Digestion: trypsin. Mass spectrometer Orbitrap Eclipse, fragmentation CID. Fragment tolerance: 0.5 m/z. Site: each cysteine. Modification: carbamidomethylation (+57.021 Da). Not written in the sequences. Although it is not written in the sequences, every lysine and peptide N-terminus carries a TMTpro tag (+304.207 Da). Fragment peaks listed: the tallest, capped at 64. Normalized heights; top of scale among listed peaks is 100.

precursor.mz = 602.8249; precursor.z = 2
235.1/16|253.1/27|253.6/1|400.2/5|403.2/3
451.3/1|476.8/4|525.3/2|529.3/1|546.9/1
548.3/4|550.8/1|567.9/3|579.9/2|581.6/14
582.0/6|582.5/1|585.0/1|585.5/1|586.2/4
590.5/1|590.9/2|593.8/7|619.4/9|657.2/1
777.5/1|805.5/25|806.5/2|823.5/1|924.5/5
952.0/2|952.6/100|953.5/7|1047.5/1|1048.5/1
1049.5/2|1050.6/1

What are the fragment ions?
253.1 [y2 +PH] | 400.2 [y3 +F] | 586.2 [y4 +W] | 548.3 [b3 +SGV] | 619.4 [b4 +A] | 805.5 [b5 +W] | 952.6 [b6 +F] | 1049.5 [b7 +P] | 235.1 [y2-H2O] | 924.5 [a6] | 593.8 [p-H2O^2+] | 806.5 [b5 iso1] | 953.5 [b6 iso1] | 1050.6 [b7 iso1]

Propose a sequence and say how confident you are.
SGVAWFPH
Conf.: confident, 99%

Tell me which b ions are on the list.
b3, b4, b5, b6 and b7.

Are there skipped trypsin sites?
Missed cleavages: none.